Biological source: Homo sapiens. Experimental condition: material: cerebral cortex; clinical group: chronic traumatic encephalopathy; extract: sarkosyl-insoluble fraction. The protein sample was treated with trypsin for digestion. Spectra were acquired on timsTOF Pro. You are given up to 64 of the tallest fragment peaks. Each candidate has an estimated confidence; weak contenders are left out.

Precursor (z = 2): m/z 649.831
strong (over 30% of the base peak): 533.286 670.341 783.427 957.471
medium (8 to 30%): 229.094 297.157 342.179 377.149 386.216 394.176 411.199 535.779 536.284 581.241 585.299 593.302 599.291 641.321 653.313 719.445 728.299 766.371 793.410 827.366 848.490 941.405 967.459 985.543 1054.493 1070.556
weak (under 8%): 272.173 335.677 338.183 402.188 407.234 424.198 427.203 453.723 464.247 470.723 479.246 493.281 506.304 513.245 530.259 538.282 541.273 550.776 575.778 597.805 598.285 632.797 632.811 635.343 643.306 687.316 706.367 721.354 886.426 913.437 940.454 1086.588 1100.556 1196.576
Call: NNLC(pam)LHFNPR
Estimated probability: 0.99
Other possibilities: nothing close
Cleavages seen: 7 of 9; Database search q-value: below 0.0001; Protein: Galectin-1 (LGALS1, P09382); Location: 40-49; Protein's organism: Homo sapiens; Neutral mass: 1297.647 Da; Peptide ends: one end was not made by the enzyme; Order taken from the database: P9-R10
Peak annotations: 670.341 = y5; 957.471 = y7; 783.427 = y6; 533.286 = y4; 641.321 = p-NH3(2+); 1070.556 = y8; 386.216 = y3; 766.371 = b6; 653.313 = y5-NH3; 342.179 = b3; 535.779 = y8(2+); 229.094 = b2; 538.282 = LC(pam)LH internal; 272.173 = y2; 335.677 = y5(2+); 940.454 = y7-NH3; 470.723 = y7-NH3(2+); 913.437 = b7; 479.246 = y7(2+)